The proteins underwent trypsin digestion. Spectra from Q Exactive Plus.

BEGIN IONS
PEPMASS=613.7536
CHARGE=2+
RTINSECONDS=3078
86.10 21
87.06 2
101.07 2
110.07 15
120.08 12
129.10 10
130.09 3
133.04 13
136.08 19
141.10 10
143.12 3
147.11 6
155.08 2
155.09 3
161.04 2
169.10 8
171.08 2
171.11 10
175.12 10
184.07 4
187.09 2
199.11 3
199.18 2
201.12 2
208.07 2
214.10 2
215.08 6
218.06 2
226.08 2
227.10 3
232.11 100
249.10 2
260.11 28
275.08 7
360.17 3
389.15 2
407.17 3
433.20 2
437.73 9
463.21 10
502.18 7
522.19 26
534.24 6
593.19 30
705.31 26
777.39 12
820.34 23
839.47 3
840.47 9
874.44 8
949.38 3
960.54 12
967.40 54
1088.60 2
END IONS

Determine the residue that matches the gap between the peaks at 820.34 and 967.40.
Difference 147.06, in line with phenylalanine (F) (residue mass 147.07).

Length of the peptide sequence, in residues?
The peptide has 11 residues.

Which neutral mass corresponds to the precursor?
First m/z − 1.00728, then × 2: 1225.493 Da.

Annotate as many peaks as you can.
87.06	immonium N
120.08	immonium F
133.04	a1
175.12	y1
232.11	a2
260.11	b2
407.17	b3
463.21	y4
534.24	y5
705.31	y7
820.34	y8
967.40	y9

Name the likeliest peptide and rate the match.
C[+57.0215]VFN[+0.9840]GNAGAC[+57.0215]R (confidence 99%)

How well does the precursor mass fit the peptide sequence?
m/z (calc) = 613.7557; error = -3.4 ppm.

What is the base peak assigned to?
The peak at m/z 232.11 is a2: the first 2 residues (CV), charge 1+, minus CO.

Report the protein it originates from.
Synaptogyrin-3 (Syngr3, Q8R191), residues 59 to 69.

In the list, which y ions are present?
y1, y4, y5, y7, y8 and y9.